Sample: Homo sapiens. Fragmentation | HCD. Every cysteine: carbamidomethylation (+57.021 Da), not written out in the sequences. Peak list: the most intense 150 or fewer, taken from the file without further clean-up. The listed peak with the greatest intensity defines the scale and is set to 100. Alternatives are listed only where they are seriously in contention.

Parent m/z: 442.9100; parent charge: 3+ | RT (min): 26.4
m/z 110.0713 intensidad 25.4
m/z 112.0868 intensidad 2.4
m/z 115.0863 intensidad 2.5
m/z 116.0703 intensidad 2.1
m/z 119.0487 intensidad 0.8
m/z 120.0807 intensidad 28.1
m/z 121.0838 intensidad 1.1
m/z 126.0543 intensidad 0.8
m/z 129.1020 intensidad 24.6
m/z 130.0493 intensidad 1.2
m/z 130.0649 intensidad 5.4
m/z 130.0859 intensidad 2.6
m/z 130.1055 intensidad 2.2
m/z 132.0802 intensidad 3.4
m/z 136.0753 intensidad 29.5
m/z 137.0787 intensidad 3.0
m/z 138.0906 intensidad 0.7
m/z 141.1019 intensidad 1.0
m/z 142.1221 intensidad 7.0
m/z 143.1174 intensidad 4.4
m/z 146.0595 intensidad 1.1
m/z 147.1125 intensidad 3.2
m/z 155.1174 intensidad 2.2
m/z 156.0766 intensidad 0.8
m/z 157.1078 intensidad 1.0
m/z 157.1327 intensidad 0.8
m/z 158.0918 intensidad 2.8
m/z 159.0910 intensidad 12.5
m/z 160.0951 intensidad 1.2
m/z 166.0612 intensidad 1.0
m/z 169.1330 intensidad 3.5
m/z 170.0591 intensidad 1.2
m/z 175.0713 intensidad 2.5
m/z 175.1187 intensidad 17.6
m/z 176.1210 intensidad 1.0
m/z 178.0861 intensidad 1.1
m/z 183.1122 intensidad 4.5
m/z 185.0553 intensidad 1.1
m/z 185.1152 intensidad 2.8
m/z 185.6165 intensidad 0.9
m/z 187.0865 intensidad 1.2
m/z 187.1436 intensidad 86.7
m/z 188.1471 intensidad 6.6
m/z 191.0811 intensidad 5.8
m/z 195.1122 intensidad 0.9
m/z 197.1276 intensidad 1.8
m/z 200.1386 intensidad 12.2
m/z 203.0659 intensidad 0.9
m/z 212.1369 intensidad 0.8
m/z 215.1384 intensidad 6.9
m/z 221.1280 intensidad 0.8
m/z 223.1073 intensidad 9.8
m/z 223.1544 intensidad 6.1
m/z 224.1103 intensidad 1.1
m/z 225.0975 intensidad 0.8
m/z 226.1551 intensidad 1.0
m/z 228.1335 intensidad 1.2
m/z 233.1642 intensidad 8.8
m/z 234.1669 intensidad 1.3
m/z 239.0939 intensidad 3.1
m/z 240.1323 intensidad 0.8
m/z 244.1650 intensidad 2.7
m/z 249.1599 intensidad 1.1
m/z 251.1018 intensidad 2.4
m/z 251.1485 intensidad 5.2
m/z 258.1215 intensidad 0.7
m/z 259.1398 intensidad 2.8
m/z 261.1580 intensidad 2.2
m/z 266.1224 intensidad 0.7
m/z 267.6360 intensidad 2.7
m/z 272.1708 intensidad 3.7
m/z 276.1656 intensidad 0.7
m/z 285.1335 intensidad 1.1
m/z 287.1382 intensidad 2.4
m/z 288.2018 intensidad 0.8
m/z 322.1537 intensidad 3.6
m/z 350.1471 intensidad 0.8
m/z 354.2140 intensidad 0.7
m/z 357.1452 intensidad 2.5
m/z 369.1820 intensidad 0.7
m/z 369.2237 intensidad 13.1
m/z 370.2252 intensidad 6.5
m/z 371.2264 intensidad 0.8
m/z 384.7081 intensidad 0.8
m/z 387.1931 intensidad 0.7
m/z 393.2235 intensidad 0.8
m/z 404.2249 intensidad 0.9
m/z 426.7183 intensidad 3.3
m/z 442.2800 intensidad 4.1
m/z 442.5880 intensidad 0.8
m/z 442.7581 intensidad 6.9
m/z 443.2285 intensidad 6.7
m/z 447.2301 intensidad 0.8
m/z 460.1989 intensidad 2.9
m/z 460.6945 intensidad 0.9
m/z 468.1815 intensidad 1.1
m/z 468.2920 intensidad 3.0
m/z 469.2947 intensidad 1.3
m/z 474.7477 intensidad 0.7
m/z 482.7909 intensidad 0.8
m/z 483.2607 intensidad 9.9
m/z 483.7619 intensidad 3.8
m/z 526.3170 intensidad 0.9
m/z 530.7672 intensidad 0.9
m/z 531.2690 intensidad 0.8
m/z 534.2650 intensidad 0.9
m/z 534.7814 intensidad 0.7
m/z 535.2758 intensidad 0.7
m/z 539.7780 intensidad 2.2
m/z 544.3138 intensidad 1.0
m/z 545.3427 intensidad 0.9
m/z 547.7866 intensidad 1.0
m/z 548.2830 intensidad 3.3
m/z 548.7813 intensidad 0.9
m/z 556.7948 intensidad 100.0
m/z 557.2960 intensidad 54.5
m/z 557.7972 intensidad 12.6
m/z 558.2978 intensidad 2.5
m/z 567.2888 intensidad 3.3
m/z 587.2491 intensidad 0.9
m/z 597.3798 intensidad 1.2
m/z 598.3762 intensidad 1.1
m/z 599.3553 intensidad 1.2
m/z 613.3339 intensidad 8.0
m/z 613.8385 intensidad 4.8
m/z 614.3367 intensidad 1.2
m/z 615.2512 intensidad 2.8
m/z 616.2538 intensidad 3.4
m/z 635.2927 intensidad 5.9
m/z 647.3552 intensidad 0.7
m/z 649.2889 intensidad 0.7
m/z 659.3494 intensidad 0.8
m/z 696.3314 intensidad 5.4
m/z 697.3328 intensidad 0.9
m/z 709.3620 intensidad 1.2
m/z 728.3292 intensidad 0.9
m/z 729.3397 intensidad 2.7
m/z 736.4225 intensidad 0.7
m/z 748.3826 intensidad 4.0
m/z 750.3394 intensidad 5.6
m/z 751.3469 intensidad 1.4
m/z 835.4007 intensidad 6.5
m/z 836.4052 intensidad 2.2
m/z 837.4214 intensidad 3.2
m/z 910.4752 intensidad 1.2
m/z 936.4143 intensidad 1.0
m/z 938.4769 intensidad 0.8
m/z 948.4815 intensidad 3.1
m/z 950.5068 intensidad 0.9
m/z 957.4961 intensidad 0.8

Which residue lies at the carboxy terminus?
Residue: arginine (R).

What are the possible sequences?
* TIFLREYQTR [very strong]

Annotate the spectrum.
175.1187,y1
276.1656,y2
404.2249,y3
567.2888,y4
696.3314,y5
426.7183,y6²⁺
483.2607,y7²⁺
556.7948,y8²⁺
613.3339,y9²⁺
215.1384,b2
157.1078,y1-H2O
158.0918,y1-NH3
259.1398,y2-NH3
835.4007,y6-NH3
948.4815,y7-NH3
474.7477,y7-NH3²⁺
547.7866,y8-H2O²⁺
548.2830,y8-NH3²⁺
197.1276,b2-H2O
187.1436,a2
233.1642,internal IF-CO
261.1580,internal IF
112.0868,imm R-NH3
120.0807,imm F
136.0753,imm Y
121.0838,imm F 13C
137.0787,imm Y 13C
176.1210,y1 13C
188.1471,a2 13C
234.1669,internal IF-CO 13C
483.7619,y7²⁺ 13C
548.7813,y8-NH3²⁺ 13C
557.2960,y8²⁺ 13C
557.7972,y8²⁺ 13C2
558.2978,y8²⁺ 13C3
613.8385,y9²⁺ 13C
614.3367,y9²⁺ 13C2
697.3328,y5 13C
836.4052,y6-NH3 13C
Probably co-isolated: NLYWTDSHYK (3+, m/z 442.88): y1 147.1125, b2 228.1335, y4 534.2650, y5 649.2889, y6 750.3394, y7 936.4143